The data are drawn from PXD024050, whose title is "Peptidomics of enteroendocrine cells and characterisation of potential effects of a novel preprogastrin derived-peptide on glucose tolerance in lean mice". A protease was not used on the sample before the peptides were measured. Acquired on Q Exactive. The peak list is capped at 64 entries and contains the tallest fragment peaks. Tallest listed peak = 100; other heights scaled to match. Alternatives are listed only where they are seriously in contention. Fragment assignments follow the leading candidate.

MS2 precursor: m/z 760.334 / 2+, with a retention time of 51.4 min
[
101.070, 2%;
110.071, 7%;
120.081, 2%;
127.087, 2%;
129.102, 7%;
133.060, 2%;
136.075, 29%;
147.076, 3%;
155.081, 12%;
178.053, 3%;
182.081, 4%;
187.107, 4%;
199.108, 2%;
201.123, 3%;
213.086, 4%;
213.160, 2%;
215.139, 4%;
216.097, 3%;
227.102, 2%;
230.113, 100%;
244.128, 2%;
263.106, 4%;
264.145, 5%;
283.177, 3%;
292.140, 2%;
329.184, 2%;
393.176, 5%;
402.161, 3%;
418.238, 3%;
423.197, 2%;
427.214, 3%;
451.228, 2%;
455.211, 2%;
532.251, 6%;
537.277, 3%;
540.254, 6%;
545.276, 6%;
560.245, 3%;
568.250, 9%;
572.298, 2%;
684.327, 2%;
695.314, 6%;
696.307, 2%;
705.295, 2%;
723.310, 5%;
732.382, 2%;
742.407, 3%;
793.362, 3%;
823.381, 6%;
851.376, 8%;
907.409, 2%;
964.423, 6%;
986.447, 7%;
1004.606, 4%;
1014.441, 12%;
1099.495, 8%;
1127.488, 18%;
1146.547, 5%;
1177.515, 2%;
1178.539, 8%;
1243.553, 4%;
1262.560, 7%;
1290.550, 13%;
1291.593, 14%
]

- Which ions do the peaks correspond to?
  133.060 [y(2) +GG], 230.113 [y(3) +P], 393.176 [y(4) +Y], 1243.553 [y(14)], 568.250 [b(5)], 793.362 [b(8) +PGA], 907.409 [b(10) +GG], 964.423 [b(11) +G], 1127.488 [b(12) +Y], 1290.550 [b(13) +Y], 540.254 [a(5)], 1099.495 [a(12)], 1262.560 [a(13)], 127.087 [internal PG-CO], 155.081 [internal PG], 292.140 [internal PGH], 110.071 [Imm-H], 136.075 [Imm-Y]

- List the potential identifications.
  [Acetyl]-AYPGHPGAGGGYYPGG
Confidence: 0.99